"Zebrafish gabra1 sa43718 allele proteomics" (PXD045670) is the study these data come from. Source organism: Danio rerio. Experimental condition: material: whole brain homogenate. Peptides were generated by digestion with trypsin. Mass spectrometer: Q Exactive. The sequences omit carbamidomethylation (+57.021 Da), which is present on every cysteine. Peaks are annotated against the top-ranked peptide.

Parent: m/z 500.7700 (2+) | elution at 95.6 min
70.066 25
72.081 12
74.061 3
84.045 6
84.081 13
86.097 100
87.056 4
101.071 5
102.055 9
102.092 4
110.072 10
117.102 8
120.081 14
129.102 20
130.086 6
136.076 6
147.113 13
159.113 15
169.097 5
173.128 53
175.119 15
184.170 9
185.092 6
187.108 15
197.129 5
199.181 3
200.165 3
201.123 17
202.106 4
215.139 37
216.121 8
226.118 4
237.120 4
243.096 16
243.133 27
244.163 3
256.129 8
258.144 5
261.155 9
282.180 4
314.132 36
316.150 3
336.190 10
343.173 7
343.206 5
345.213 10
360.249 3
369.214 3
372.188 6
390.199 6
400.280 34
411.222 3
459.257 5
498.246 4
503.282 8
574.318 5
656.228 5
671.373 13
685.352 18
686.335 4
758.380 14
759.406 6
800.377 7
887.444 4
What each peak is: {"P immonium": 70.066, "E-H2O immonium": 84.045, "K-NH3 immonium": 84.081, "L/I immonium": 86.097, "N immonium": 87.056, "E immonium": 102.055, "y1-H2O": 129.102, "y1-NH3": 130.086, "y1": 147.113, "a2": 215.139, "b2": 243.133, "int SPA": 256.129, "y2": 261.155, "int PAI": 282.180, "int ESP": 314.132, "y6^2": 336.190, "int SPAI": 369.214, "y3-H2O": 372.188, "y3": 390.199, "int PAIE": 411.222, "y4": 503.282, "y5": 574.318, "y6": 671.373, "y8": 887.444}
Ranked matches:
* IESPAIENK	0.99
Mods: none
Formula: C43H73N11O16
Monoisotopic mass: 999.5237 Da
Mass error: +1.8 ppm
Cleavages seen: 8 of 8
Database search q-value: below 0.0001
Source protein: RPE-retinal G protein-coupled receptor (rgra, Q567Y2)
Observed mass: 999.525 Da
Order not shown by the fragments: none